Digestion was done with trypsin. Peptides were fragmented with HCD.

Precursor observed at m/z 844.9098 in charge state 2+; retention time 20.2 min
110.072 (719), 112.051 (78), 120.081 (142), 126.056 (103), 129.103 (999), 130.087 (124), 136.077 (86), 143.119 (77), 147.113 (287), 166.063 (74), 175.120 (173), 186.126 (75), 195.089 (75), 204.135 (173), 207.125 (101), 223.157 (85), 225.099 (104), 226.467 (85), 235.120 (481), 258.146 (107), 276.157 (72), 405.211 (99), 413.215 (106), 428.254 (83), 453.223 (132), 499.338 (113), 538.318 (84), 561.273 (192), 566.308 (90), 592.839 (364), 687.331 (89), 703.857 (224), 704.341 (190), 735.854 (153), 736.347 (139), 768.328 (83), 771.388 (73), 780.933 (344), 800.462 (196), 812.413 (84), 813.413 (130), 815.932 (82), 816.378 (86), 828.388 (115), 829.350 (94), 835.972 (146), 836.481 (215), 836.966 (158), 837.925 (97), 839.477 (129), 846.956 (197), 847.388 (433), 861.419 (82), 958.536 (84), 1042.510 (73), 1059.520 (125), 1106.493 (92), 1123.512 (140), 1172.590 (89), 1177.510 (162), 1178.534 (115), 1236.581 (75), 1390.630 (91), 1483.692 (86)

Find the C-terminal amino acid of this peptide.
K = lysine.

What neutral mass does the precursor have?
Computed: 1687.805 Da. Method: (m/z − 1.00728) × 2.

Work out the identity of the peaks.
110.072 (immonium H); 120.081 (immonium F); 129.103 (y1-H2O); 130.087 (y1-NH3); 147.113 (y1); 186.126 (y2-H2O); 204.135 (y2); 405.211 (y4); 453.223 (b4); 538.318 (a5); 566.308 (b5); 687.331 (y12++); 703.857 (y13-CH4SO++); 735.854 (y13++); 768.328 (y7); 1106.493 (y10-NH3); 1123.512 (y10); 1172.590 (y11-CH4SO); 1236.581 (y11)

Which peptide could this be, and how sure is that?
FAPHIQQVSM[Oxidation]ESNGK, probability 99%